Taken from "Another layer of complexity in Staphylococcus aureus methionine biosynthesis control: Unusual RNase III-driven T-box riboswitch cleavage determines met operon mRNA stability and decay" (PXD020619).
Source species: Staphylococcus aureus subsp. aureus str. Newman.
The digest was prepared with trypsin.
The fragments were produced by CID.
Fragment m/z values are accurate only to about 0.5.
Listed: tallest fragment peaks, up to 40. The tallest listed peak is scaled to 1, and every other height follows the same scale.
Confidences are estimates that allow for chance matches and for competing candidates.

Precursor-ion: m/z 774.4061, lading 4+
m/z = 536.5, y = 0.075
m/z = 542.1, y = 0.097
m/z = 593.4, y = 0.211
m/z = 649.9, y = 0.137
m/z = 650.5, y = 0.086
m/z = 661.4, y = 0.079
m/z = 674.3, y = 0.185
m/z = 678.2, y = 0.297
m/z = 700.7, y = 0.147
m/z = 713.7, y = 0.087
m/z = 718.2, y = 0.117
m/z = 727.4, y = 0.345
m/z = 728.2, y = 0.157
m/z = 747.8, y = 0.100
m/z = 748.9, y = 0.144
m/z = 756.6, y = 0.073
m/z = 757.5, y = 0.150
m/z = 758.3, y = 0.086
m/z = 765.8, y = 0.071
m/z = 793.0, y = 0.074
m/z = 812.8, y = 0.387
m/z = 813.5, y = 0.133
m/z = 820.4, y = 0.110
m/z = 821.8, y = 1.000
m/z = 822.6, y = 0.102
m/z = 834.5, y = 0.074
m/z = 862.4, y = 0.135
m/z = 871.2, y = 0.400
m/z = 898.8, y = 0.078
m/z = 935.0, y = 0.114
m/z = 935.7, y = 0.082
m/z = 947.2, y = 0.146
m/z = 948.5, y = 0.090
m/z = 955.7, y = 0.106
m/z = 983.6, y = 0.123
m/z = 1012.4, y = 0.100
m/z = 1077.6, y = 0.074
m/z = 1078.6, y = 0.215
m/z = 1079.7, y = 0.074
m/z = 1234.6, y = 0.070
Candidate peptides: {"HYLYDQYDQQVGANTIIK[Label:13C(6)15N(2)]PGLQASVVR[Label:13C(6)15N(4)]": "90%"}
Calculated monoisotopic mass: 3093.6003 Da
Precursor mass error: -1.6 ppm
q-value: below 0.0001
Source protein: Phosphoribosylformylglycinamidine synthase subunit PurL (purL, A6QFS7)
Position in protein: 419-445
Taxon: Staphylococcus aureus
Precursor neutral mass: 3093.595 Da
Annotated peaks: 593.4 is y(11)++; 649.9 is y(12)++; 700.7 is y(13)++; 757.5 is y(14)++; 793.0 is y(15)++; 821.8 is y(16)++; 871.2 is y(17)++; 935.0 is y(18)++; 820.4 is b(6); 678.2 is b(10)++; 727.4 is b(11)++; 898.8 is b(15)++; 955.7 is b(16)++; 1012.4 is b(17)++; 674.3 is b(5)-H2O; 812.8 is y(16)-H2O++ or y(16)-NH3++